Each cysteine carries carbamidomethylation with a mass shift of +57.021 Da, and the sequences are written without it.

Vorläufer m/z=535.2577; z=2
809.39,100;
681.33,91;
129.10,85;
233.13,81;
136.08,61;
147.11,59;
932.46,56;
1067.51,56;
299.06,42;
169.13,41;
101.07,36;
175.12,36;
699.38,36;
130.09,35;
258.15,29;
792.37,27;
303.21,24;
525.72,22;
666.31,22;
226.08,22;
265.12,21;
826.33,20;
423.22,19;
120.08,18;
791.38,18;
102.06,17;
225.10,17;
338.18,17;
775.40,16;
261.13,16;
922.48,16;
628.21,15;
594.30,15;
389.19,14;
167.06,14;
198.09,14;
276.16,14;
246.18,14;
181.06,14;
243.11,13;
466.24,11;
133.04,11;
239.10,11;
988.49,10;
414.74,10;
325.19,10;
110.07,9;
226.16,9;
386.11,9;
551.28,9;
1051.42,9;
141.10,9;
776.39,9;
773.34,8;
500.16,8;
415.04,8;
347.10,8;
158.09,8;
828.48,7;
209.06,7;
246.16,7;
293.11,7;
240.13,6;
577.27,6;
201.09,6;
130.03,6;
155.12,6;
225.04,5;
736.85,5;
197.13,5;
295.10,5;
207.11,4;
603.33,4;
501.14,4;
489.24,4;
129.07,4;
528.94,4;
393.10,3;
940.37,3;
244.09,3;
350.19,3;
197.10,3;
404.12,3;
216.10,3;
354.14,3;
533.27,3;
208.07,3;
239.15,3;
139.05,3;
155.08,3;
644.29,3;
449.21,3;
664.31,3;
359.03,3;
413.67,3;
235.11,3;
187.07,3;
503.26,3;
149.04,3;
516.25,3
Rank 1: M[+15.9949]LQSQQYR (confidence 99%)
Modified residues: oxidation on M1 | Molecular formula: C44H72N14O15S | Calculated monoisotopic mass: 1068.5022 Da | Explained intensity: 35% | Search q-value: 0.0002 | Species: Trypanosoma brucei | Measured neutral mass: 1068.501 Da
Annotated peaks: y6 = 809.39; y5 = 681.33; a2 = 233.13; imm Y = 136.08; imm Q = 101.07; y1 = 175.12; y6-NH3 = 792.37; y6-H2O = 791.38; y2 = 338.18; b2 = 261.13; y7 = 922.48; y4 = 594.30; b3 = 389.19; y3 = 466.24; b3-CH4SO = 325.19; y1-NH3 = 158.09; b2-CH4SO = 197.13; y3-NH3 = 449.21; y5-NH3 = 664.31; precursor-CH4SO^2+ = 503.26

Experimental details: Sample species: Trypanosoma brucei. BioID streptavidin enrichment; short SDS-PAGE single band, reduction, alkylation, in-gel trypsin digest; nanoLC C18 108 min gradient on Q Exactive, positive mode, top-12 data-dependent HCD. Sample conditions: material: cells; time: bloodstream form. Proteins were proteolysed with trypsin. Spectra from Q Exactive. Peaks come from MaxQuant's processed lists, in which most multiply charged fragments are given as 1+.